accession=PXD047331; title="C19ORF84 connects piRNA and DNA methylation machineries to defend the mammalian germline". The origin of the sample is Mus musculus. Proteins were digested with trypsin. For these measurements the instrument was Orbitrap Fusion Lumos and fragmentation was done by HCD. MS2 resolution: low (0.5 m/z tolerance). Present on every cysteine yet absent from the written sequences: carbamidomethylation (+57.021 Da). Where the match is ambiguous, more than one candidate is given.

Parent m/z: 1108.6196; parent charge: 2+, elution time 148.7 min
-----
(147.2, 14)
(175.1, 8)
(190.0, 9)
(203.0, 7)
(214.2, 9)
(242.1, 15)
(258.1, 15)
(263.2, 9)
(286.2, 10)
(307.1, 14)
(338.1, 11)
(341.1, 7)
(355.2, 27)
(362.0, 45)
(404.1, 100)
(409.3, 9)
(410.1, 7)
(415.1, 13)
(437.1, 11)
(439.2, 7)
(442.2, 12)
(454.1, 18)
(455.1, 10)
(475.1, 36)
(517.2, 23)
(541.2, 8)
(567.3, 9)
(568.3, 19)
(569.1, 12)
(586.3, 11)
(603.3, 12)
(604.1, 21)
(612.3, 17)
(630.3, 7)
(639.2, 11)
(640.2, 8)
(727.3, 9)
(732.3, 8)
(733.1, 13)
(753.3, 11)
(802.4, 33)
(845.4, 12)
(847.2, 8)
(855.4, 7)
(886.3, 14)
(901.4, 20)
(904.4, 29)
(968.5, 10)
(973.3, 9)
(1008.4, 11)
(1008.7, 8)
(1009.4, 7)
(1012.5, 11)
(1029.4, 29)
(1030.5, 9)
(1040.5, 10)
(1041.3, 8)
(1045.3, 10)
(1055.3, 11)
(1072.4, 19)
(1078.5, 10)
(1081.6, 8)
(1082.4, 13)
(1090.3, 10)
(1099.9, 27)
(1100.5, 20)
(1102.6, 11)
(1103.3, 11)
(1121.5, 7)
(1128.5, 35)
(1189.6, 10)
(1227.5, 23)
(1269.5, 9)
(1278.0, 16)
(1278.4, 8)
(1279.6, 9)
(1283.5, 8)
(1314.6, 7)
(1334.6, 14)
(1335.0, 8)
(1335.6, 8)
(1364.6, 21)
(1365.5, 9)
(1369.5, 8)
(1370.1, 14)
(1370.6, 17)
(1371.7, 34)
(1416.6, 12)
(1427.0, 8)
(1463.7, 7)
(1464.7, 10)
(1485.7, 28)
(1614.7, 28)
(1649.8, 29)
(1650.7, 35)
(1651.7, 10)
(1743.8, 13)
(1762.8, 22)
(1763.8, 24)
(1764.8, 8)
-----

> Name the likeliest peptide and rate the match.
- QLLVLGEVNELYLEQLQSK - fairly high

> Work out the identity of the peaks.
362.0 y3, 475.1 y4, 603.3 y5, 732.3 y6, 845.4 y7, 1008.4 y8, 1121.5 y9, 1364.6 y11, 1463.7 y12, 1649.8 y14, 1762.8 y15, 242.1 b2, 355.2 b3, 454.1 b4, 567.3 b5, 753.3 b7, 1371.7 b12, 338.1 b3-NH3, 437.1 b4-NH3, 1078.5 b10-NH3, 1365.5 y11 13C, 1650.7 y14 13C, 1763.8 y15 13C

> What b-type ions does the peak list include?
b2, b3, b4, b5, b7 and b12.

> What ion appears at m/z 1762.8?
The peak at m/z 1762.8 belongs to y15, i.e. the last 15 residues (LGEVNELYLEQLQSK), charge 1+.

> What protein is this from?
Hamartin (Tsc1, Q9EP53), residues 848 to 866.

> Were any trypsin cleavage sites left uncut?
No site was missed.